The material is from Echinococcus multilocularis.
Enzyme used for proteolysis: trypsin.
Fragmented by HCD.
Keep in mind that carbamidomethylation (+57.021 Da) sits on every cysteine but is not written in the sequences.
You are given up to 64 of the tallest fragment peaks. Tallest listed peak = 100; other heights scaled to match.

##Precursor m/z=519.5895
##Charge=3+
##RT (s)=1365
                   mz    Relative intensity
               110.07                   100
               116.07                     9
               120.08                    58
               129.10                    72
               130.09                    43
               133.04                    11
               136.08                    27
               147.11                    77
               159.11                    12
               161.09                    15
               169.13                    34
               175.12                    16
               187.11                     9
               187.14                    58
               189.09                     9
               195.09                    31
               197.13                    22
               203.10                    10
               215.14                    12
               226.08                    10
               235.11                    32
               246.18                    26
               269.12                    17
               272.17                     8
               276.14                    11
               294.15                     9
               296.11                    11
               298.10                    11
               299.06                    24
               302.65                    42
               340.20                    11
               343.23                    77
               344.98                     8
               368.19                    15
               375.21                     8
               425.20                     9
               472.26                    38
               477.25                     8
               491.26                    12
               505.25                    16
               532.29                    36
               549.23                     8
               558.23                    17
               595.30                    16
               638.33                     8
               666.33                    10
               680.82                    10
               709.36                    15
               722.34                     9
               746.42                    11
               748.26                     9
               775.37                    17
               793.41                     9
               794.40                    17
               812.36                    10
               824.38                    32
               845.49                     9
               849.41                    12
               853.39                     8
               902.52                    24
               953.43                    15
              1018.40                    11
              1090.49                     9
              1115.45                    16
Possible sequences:
  VPGNVHCFSTDPVK, 99%
Chemical formula: C68H105N19O21S
Theoretical neutral mass: 1555.7453 Da
Precursor mass error: +0.9 ppm
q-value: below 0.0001
Protein: Expressed conserved protein (EmuJ_000470500, A0A068Y2Z9)
Protein positions: 170-183
Measured neutral mass: 1555.747 Da
Residues whose order the peaks leave open: V1-P2, G3-N4, F8-D11
Peak assignments: 147.11 y1, 246.18 y2, 343.23 y3, 793.41 y7, 953.43 y8, 1090.49 y9, 680.82 y12²⁺, 197.13 b2, 368.19 b4, 129.10 y1-H2O, 130.09 y1-NH3, 294.15 b6-NH3²⁺, 169.13 a2, 340.20 a4, 269.12 internal PGN, 505.25 internal PGNVH, 110.07 imm H, 120.08 imm F, 133.04 imm C(cam)
Likely interfering peptide: HGVMIGAQVK (2+), giving 195.09 b2, 425.20 b4, 746.42 y7, 794.40 b8, 845.49 y8